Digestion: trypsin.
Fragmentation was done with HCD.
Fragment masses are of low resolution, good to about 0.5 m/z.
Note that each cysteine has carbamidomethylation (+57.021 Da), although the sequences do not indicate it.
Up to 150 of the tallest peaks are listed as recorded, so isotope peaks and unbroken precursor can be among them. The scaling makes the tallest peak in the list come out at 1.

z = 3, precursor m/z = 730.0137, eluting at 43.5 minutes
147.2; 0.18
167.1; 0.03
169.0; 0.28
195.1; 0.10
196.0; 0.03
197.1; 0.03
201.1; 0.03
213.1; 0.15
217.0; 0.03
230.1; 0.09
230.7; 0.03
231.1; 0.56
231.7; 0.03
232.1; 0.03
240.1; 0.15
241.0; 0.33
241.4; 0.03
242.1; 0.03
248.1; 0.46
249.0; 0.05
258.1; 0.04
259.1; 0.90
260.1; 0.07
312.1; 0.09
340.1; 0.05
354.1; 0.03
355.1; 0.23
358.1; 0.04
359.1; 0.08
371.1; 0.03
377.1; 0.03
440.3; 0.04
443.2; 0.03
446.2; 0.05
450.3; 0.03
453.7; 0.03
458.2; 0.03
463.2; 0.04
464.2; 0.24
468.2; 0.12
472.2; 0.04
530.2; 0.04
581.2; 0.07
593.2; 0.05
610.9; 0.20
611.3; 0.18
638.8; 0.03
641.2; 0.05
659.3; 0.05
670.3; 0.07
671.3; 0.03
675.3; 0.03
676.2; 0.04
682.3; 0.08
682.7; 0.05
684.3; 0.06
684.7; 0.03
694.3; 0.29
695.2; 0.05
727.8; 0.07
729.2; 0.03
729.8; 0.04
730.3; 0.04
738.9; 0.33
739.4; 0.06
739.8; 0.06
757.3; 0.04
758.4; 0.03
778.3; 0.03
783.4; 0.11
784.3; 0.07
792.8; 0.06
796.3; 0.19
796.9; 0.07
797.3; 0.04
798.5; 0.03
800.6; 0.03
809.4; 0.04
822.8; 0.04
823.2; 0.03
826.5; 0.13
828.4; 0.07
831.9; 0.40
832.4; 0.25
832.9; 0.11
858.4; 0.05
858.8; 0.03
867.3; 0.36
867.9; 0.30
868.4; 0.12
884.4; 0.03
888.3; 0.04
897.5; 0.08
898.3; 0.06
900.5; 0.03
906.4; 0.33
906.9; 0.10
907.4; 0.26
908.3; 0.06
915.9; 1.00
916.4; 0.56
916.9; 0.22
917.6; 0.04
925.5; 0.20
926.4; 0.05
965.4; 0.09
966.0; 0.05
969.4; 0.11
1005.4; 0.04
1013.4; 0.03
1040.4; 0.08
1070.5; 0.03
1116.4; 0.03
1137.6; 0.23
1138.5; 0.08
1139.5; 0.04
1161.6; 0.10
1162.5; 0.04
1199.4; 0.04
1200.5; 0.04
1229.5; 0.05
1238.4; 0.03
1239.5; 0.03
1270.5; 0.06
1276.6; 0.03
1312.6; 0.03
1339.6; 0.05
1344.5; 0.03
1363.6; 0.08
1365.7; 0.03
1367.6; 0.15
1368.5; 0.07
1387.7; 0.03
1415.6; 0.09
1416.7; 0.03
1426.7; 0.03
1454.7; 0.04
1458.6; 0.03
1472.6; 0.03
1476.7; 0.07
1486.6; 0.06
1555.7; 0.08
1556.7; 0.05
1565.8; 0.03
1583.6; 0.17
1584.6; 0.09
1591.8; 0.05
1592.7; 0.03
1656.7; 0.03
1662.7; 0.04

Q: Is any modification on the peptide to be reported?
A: No, none.

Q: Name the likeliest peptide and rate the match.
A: {"EEVPAADLSDRVPDTESETK": "99%"}

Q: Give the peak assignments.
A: y1 +K at 147.2, y2 +T at 248.1, y4 +SE at 464.2, y5 +E at 593.2, y6 +T at 694.3, y7 +D at 809.4, y8 +P at 906.4, y9 +V at 1005.4, y10 +R at 1161.6, y10++ at 581.2, y11 +D at 1276.6, y11++ at 638.8, y12 +S at 1363.6, y13++ +L at 738.9, y14 +D at 1591.8, y14++ at 796.3, y15 +A at 1662.7, y15++ at 831.9, y16++ +A at 867.3, y17++ +P at 915.9, y17+++ at 611.3, y18++ +V at 965.4, b2 +EE at 259.1, b3 +V at 358.1, y2-H2O at 230.1, y3-H2O at 359.1, b2-H2O at 241.0, b17-H2O++ at 897.5, a2 at 231.1, y6 13C at 695.2, y10 13C at 1162.5, y14 13C at 1592.7

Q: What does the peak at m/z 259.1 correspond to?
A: m/z 259.1 is identified as b2, representing the first 2 residues (EE), charge 1+.

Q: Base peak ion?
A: Assignment for m/z 915.9: y17++, i.e. the last 17 residues (PAADLSDRVPDTESETK), charge 2+.